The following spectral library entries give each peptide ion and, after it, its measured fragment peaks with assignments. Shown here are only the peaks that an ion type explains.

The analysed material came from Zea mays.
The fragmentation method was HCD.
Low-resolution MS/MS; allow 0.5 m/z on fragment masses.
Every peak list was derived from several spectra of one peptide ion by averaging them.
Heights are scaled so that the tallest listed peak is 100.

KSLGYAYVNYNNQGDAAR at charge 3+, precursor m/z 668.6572
{136.1, 100} [immonium Y]
{175.2, 25} [y1]
{246.2, 8} [y2]
{300.2, 14} [y3-NH3]
{317.2, 50} [y3]
{432.3, 17} [y4]
{489.3, 71} [y5]
{490.4, 15} [y5 iso1]
{580.4, 10} [b10++]
{600.3, 22} [y6-NH3]
{611.4, 9} [y11++]
{617.3, 32} [y6]
{618.4, 9} [y6 iso1]
{620.5, 54} [b6]
{621.5, 12} [b6 iso1]
{694.5, 10} [b12++]
{714.4, 19} [y7-NH3]
{731.4, 43} [y7]
{732.4, 23} [y7 iso1]
{783.5, 44} [b7]
{784.4, 22} [b7 iso1]
{845.5, 43} [y8]
{846.4, 21} [y8 iso1]
{882.5, 21} [b8]
{883.6, 13} [b8 iso1]
{996.6, 30} [b9]
{997.6, 12} [b9 iso1]
{1008.5, 15} [y9]
{1009.6, 11} [y9 iso1]
How sure: 99%

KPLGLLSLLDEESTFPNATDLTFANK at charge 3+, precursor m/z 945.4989
{226.3, 5} [b2]
{244.2, 5} [y2-NH3]
{261.3, 8} [y2]
{332.3, 8} [y3]
{339.3, 9} [b3]
{479.4, 12} [y4]
{509.5, 7} [b5]
{563.4, 5} [y5-NH3]
{580.4, 15} [y5]
{590.5, 8} [b11++]
{596.4, 21} [y11++]
{622.6, 9} [b6]
{689.5, 13} [b13-H2O++]
{691.6, 7} [b7-H2O]
{693.5, 13} [y6]
{709.6, 6} [b7]
{804.6, 4} [b8-H2O]
{808.6, 12} [y7]
{809.5, 4} [y7 iso1]
{822.7, 14} [b8 or b15++]
{909.6, 16} [y8]
{910.6, 6} [y8 iso1]
{935.7, 18} [b9]
{936.7, 6} [b9 iso1]
{980.7, 12} [y9]
{981.7, 6} [y9 iso1]
{1032.8, 6} [b10-H2O]
{1050.8, 18} [b10]
{1051.8, 8} [b10 iso1]
{1094.7, 14} [y10]
{1095.7, 6} [y10 iso1]
{1173.7, 7} [y11-H2O]
{1174.7, 10} [y11-NH3]
{1179.8, 13} [b11]
{1180.8, 9} [b11 iso1]
{1191.7, 100} [y11]
{1192.7, 45} [y11 iso1]
{1308.8, 10} [b12]
{1309.8, 6} [b12 iso1]
{1338.8, 11} [y12]
{1339.8, 5} [y12 iso1]
{1439.8, 5} [y13]
{1478.9, 7} [b14-H2O]
{1496.9, 7} [b14]
{1644.0, 9} [b15]
{1644.9, 8} [b15 iso1]
How sure: 99%

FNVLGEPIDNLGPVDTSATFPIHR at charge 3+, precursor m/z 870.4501
{175.1, 18} [y1]
{234.2, 9} [a2]
{262.1, 100} [b2]
{294.2, 10} [y2-H2O]
{312.3, 16} [y2]
{343.2, 10} [b3-H2O]
{361.2, 37} [b3]
{362.2, 10} [b3 iso1]
{425.3, 8} [y3]
{457.3, 6} [b4-NH3]
{522.4, 42} [y4]
{523.4, 11} [y4 iso1]
{643.5, 7} [b6-NH3]
{660.4, 13} [b6]
{669.5, 18} [y5]
{699.6, 7} [y13++]
{739.5, 7} [b7-H2O]
{770.6, 18} [y6]
{771.6, 7} [y6 iso1]
{841.6, 14} [y7]
{842.7, 7} [y7 iso1]
{861.5, 8} [y16-H2O++]
{928.6, 15} [y8]
{929.7, 10} [y8 iso1]
{975.8, 48} [y18++]
{1029.6, 34} [y9]
{1030.7, 20} [y9 iso1]
{1068.9, 14} [y20++]
{1125.3, 10} [y21++]
{1144.7, 23} [y10]
{1145.7, 13} [y10 iso1]
{1340.8, 38} [y12]
{1341.8, 16} [y12 iso1]
{1397.8, 65} [y13]
{1398.9, 37} [y13 iso1]
{1510.9, 8} [y14]
How sure: 99%